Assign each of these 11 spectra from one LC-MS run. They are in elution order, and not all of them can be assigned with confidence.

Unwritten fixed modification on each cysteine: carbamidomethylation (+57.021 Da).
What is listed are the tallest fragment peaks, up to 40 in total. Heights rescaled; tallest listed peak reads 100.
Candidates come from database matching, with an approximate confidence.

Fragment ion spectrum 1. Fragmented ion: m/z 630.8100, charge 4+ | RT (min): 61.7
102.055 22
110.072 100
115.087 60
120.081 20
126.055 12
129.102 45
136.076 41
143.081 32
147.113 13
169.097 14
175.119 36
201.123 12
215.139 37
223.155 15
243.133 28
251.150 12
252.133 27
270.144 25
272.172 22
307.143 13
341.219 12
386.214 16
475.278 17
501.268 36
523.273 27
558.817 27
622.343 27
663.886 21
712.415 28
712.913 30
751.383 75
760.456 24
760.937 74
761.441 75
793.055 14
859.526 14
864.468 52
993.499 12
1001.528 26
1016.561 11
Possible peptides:
1. AALIREYEDN[+0.9840]DEVHIEVHNPR - 75%
2. AALIREYEDNDEVHIEVHNPR picked at isotope +1 - 15%
Fragment assignments, assuming the first:
| m/z | ion |
|---|---|
| 102.055 | imm(E) |
| 110.072 | imm(H) |
| 115.087 | a2 |
| 136.076 | imm(Y) |
| 143.081 | b2 |
| 175.119 | y1 |
| 215.139 | IE-CO internal |
| 223.155 | HI-CO internal |
| 243.133 | IE internal |
| 251.150 | HI internal |
| 272.172 | y2 |
| 386.214 | y3 |
| 501.268 | y8++ |
| 523.273 | y4 |
| 622.343 | y5 |
| 751.383 | y6 |
| 864.468 | y7 |
| 1001.528 | y8 |

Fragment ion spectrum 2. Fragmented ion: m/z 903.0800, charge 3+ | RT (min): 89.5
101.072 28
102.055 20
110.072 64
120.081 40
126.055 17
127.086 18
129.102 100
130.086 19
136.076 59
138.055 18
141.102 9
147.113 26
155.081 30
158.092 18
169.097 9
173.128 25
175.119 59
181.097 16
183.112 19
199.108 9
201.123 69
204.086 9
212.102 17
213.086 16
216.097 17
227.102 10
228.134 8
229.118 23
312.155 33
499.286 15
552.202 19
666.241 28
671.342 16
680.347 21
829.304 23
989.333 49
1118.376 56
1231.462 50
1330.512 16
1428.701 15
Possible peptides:
1. EVTLHKDGPLGETVLECYNCGCR - 90%
Fragment assignments:
| m/z | ion |
|---|---|
| 102.055 | a1 |
| 110.072 | imm(H) |
| 127.086 | GP-CO internal |
| 136.076 | imm(Y) |
| 155.081 | GP internal |
| 158.092 | y1-NH3 |
| 175.119 | y1 |
| 201.123 | a2 |
| 229.118 | b2 |
| 312.155 | b3-H2O |
| 552.202 | y4 |
| 666.241 | y5 |
| 680.347 | b13-H2O++ |
| 829.304 | y6 |
| 989.333 | y7 |
| 1118.376 | y8 |
| 1231.462 | y9 |
| 1330.512 | y10 |

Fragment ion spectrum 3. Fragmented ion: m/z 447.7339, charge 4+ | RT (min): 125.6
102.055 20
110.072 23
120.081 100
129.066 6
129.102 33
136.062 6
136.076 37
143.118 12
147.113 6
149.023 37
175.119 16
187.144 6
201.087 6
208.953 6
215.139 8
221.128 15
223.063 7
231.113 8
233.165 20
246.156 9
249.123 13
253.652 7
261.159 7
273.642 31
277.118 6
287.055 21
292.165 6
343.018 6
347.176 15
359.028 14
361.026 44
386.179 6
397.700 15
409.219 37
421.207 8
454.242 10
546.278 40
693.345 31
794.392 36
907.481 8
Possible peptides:
1. YKELAEFLTFHYAR - 99%
Fragment assignments:
| m/z | ion |
|---|---|
| 102.055 | imm(E) |
| 110.072 | imm(H) |
| 120.081 | imm(F) |
| 136.076 | imm(Y) |
| 175.119 | y1 |
| 187.144 | LT-CO internal |
| 201.087 | AE internal |
| 215.139 | LT internal |
| 221.128 | TF-CO internal |
| 231.113 | TF-H2O internal |
| 233.165 | FL-CO internal |
| 246.156 | y2 |
| 249.123 | TF internal |
| 261.159 | FL internal |
| 273.642 | y4++ |
| 277.118 | EF internal |
| 292.165 | b2 |
| 347.176 | y5++ |
| 386.179 | TFH internal |
| 397.700 | y6++ |
| 409.219 | y3 |
| 421.207 | b3 |
| 454.242 | y7++ |
| 546.278 | y4 |
| 693.345 | y5 |
| 794.392 | y6 |
| 907.481 | y7 |

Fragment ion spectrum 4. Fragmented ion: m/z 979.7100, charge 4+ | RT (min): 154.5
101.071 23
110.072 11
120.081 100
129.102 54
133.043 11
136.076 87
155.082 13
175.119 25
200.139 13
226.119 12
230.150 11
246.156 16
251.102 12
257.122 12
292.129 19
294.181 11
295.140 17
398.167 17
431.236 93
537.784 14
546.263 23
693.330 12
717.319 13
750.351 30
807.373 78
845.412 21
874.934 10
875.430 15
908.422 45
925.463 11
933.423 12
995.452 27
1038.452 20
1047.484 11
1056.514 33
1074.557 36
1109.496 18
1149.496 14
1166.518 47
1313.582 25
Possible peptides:
1. TKKPGAGDTAFPGTGGFSATFDYQQAFGNSTGGFDGQAR picked at isotope +1 - 90%
Fragment assignments:
| m/z | ion |
|---|---|
| 101.071 | imm(Q) |
| 120.081 | imm(F) |
| 136.076 | imm(Y) |
| 155.082 | PG internal |
| 175.119 | y1 |
| 226.119 | PGA internal |
| 230.150 | b2 |
| 246.156 | y2 |
| 257.122 | QQ internal |
| 292.129 | YQ internal |
| 398.167 | PGAGD internal |
| 431.236 | y4 |
| 537.784 | b11++ |
| 546.263 | y5 |
| 693.330 | y6 |
| 750.351 | y7 |
| 807.373 | y8 |
| 874.934 | b19++ |
| 875.430 | b19++ isotope |
| 908.422 | y9 |
| 925.463 | b20++ |
| 995.452 | y10 |
| 1056.514 | b22++ |
| 1074.557 | b11 |
| 1109.496 | y11 |
| 1149.496 | y12-NH3 |
| 1166.518 | y12 |
| 1313.582 | y13 |

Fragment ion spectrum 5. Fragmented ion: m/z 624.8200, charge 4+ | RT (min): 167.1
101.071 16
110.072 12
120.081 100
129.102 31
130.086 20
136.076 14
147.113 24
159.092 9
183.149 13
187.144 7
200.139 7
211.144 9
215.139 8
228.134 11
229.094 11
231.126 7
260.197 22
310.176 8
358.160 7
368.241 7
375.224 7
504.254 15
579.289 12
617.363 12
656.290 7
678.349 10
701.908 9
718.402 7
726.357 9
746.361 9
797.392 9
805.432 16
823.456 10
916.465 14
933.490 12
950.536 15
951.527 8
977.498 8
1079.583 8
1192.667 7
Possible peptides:
1. KHFGEFFNLNQTVQSTIEDIK picked at isotope +1 - 90%
Fragment assignments:
| m/z | ion |
|---|---|
| 101.071 | imm(Q) |
| 110.072 | imm(H) |
| 120.081 | imm(F) |
| 129.102 | y1-H2O |
| 130.086 | y1-NH3 |
| 147.113 | y1 |
| 187.144 | TI-CO internal |
| 200.139 | NL-CO internal |
| 215.139 | TI internal |
| 228.134 | NL internal |
| 260.197 | y2 |
| 358.160 | IED internal |
| 375.224 | y3 |
| 718.402 | y6 |
| 746.361 | b6 |
| 805.432 | y7 |
| 916.465 | y8-NH3 |
| 933.490 | y8 |

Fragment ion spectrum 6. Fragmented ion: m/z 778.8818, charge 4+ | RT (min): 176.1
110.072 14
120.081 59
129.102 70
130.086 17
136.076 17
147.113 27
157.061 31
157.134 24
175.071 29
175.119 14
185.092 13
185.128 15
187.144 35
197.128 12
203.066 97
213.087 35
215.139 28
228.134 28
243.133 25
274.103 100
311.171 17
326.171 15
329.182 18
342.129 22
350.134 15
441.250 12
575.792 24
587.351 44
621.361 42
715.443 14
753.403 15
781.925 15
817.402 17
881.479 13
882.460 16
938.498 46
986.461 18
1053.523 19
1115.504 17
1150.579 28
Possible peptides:
1. SDALETLGFLNHYQMKNPN[+0.9840]GPYPYTLK - 90%
Fragment assignments:
| m/z | ion |
|---|---|
| 110.072 | imm(H) |
| 120.081 | imm(F) |
| 129.102 | y1-H2O |
| 130.086 | y1-NH3 |
| 136.076 | imm(Y) |
| 147.113 | y1 |
| 157.134 | AL-CO internal |
| 175.071 | a2 |
| 185.092 | PN[+0.9840]-CO internal |
| 185.128 | AL internal |
| 187.144 | TL-CO internal |
| 197.128 | TL-H2O internal |
| 203.066 | b2 |
| 213.087 | PN[+0.9840] internal |
| 215.139 | TL internal |
| 228.134 | LN internal |
| 243.133 | LE internal |
| 274.103 | b3 |
| 575.792 | y10++ |
| 621.361 | y5 |
| 817.402 | y14-H2O++ |
| 881.479 | y7 |
| 938.498 | y8 |
| 1053.523 | y9 |
| 1150.579 | y10 |

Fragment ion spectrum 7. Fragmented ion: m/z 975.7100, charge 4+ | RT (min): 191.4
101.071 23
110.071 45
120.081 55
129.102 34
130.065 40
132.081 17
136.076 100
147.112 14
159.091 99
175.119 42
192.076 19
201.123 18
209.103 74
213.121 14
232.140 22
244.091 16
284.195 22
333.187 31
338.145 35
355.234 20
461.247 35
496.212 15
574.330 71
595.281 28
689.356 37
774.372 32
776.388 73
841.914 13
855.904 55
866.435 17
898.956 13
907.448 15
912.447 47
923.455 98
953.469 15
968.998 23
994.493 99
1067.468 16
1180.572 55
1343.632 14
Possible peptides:
1. AHESAVTGLSLHATGDYLLSSSDDQYWAFSDIQTGR picked at isotope +1 - 90%
Fragment assignments:
| m/z | ion |
|---|---|
| 101.071 | imm(Q) |
| 110.071 | imm(H) |
| 120.081 | imm(F) |
| 136.076 | imm(Y) |
| 159.091 | imm(W) |
| 175.119 | y1 |
| 201.123 | VT internal |
| 209.103 | b2 |
| 232.140 | y2 |
| 244.091 | DQ internal |
| 333.187 | y3 |
| 338.145 | b3 |
| 461.247 | y4 |
| 496.212 | b5 |
| 574.330 | y5 |
| 595.281 | b6 |
| 689.356 | y6 |
| 774.372 | b16++ |
| 776.388 | y7 |
| 855.904 | b17++ |
| 866.435 | b9 |
| 912.447 | b18++ |
| 923.455 | y8 |
| 953.469 | b10 |
| 968.998 | b19++ |
| 994.493 | y9 |
| 1180.572 | y10 |
| 1343.632 | y11 |

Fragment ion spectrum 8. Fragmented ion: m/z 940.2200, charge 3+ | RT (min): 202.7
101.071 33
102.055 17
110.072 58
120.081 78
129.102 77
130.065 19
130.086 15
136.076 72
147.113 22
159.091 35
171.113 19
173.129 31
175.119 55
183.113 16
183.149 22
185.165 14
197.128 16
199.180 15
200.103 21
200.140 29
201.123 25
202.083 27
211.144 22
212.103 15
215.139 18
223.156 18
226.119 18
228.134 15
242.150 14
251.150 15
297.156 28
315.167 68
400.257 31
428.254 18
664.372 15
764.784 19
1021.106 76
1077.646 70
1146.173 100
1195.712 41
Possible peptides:
1. ISNIVHISNLVRPFTLGQLKELLGR picked at isotope +1 - 90%
Fragment assignments:
| m/z | ion |
|---|---|
| 101.071 | imm(Q) |
| 102.055 | imm(E) |
| 110.072 | imm(H) |
| 120.081 | imm(F) |
| 171.113 | LG internal |
| 173.129 | a2 |
| 175.119 | y1 |
| 183.113 | b2-H2O |
| 197.128 | TL-H2O internal |
| 200.140 | NI-CO internal |
| 201.123 | b2 |
| 202.083 | SN internal |
| 215.139 | TL internal |
| 223.156 | HI-CO internal |
| 228.134 | NI internal |
| 242.150 | QL internal |
| 251.150 | HI internal |
| 297.156 | b3-H2O |
| 315.167 | b3 |
| 400.257 | a4 |
| 428.254 | b4 |
| 664.372 | b6 |
| 1021.106 | y18++ |
| 1077.646 | y19++ |
| 1146.173 | y20++ |
| 1195.712 | y21++ |

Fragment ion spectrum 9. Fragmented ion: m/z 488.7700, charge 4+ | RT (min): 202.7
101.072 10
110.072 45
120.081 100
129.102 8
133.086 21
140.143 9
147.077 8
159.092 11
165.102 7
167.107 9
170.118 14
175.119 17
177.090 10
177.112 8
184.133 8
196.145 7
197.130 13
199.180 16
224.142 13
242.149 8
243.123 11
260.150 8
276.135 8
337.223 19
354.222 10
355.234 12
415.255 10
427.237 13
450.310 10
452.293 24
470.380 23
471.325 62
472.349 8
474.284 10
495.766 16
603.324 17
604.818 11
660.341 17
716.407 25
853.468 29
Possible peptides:
1. QLLLFQ[+0.9840]FAHHLELWR - 90%
2. QLLLFQFAHHLELWR picked at isotope +1 - 10%
Fragment assignments, assuming the first:
| m/z | ion |
|---|---|
| 101.072 | a1 |
| 110.072 | imm(H) |
| 120.081 | imm(F) |
| 159.092 | imm(W) |
| 175.119 | y1 |
| 224.142 | b2-H2O |
| 242.149 | b2 |
| 337.223 | b3-H2O |
| 355.234 | b3 |
| 427.237 | y6++ |
| 450.310 | b4-H2O |
| 474.284 | y3 |
| 495.766 | y7++ |
| 603.324 | y4 |
| 604.818 | y9++ |
| 660.341 | y10-H2O++ |
| 716.407 | y5 |
| 853.468 | y6 |

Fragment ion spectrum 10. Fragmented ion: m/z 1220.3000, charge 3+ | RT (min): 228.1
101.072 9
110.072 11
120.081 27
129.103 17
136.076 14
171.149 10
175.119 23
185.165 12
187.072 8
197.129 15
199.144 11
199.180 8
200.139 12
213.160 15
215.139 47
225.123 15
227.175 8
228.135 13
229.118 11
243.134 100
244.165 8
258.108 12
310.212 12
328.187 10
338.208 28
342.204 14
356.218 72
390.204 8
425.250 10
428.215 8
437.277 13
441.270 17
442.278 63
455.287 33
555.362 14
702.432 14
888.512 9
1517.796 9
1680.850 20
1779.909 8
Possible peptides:
1. ELIVVFGGGNEGIVDELHVYNTATNQWFIPAVR picked at isotope +1 - 90%
Fragment assignments:
| m/z | ion |
|---|---|
| 101.072 | imm(Q) |
| 110.072 | imm(H) |
| 120.081 | imm(F) |
| 136.076 | imm(Y) |
| 171.149 | VV-CO internal |
| 175.119 | y1 |
| 185.165 | IV-CO internal |
| 187.072 | EG internal |
| 199.144 | VV internal |
| 199.180 | LI-CO internal |
| 213.160 | IV internal |
| 215.139 | a2 |
| 225.123 | b2-H2O |
| 227.175 | LI internal |
| 243.134 | b2 |
| 328.187 | IVD internal |
| 338.208 | b3-H2O |
| 356.218 | b3 |
| 425.250 | y4-NH3 |
| 437.277 | b4-H2O |
| 442.278 | y4 |
| 455.287 | b4 |
| 555.362 | y5 |
| 702.432 | y6 |
| 888.512 | y7 |
| 1517.796 | y13 |
| 1680.850 | y14 |
| 1779.909 | y15 |

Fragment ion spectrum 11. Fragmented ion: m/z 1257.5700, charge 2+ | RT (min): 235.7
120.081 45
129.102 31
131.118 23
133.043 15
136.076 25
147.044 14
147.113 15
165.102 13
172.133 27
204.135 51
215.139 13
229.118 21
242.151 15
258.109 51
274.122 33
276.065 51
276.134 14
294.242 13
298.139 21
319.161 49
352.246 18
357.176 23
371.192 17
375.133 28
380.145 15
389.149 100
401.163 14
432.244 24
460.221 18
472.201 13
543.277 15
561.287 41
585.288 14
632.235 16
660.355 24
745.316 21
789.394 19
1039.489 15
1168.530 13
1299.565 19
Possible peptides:
1. LCDVGEAIQ[+0.9840]EVMESYEVEIDGK - 70%
2. LCDVGEAIQEVMESYEVEIDGK picked at isotope +1 - 30%
Fragment assignments, assuming the first:
| m/z | ion |
|---|---|
| 129.102 | y1-H2O |
| 133.043 | imm(C(cam)) |
| 136.076 | imm(Y) |
| 147.113 | y1 |
| 204.135 | y2 |
| 229.118 | EV internal |
| 258.109 | GEA internal |
| 274.122 | b2 |
| 276.065 | CD internal |
| 319.161 | y3 |
| 357.176 | VGEA internal |
| 371.192 | GEAI internal |
| 375.133 | CDV internal |
| 380.145 | ESY internal |
| 389.149 | b3 |
| 401.163 | DVGE internal |
| 432.244 | y4 |
| 543.277 | y5-H2O |
| 561.287 | y5 |
| 660.355 | y6 |
| 745.316 | b7 |
| 789.394 | y7 |
| 1039.489 | y9 |
| 1168.530 | y10 |
| 1299.565 | y11 |

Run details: Material from Homo sapiens was analysed. Conditions of this sample: material: peripheral blood mononuclear cells; treatment: untreated control; extract: nuclear proteins; method: Q Exactive LC-MS/MS. Enzymatic digestion was performed using trypsin. These are HCD spectra.